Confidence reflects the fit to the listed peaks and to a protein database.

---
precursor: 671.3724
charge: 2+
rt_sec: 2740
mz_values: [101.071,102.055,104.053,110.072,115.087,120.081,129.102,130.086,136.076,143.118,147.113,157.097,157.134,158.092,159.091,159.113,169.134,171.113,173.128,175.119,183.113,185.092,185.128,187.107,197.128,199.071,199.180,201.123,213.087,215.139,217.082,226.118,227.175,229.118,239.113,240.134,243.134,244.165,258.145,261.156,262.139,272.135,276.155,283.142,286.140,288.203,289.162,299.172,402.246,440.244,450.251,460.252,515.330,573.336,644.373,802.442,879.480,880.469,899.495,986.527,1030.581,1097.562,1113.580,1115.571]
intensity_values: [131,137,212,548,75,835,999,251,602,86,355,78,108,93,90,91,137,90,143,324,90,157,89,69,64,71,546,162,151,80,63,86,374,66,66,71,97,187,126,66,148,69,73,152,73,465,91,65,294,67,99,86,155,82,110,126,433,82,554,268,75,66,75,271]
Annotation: 175.12 is y1 +R, 288.20 is y2 +I, 460.25 is y4 +GD, 573.34 is y5 +L, 644.37 is y6 +A, 802.44 is y8 +SA, 899.50 is y9 +P, 450.25 is y9^2, 986.53 is y10 +S, 1115.57 is y11 +E, 227.18 is b2 +LL, 158.09 is y1-NH3, 1097.56 is y11-H2O, 199.18 is a2, 286.14 is internal LGD, 102.06 is immonium E
Candidate peptides:
  LLESPSAALGDIR (prob. 99%)
Mods: none
Elemental formula: C58H100N16O20
Error: +0.2 ppm
Explained intensity: 31%
Observed mass: 1340.730 Da

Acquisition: Digestion was done with trypsin. The peptides were measured on Q Exactive HF-X.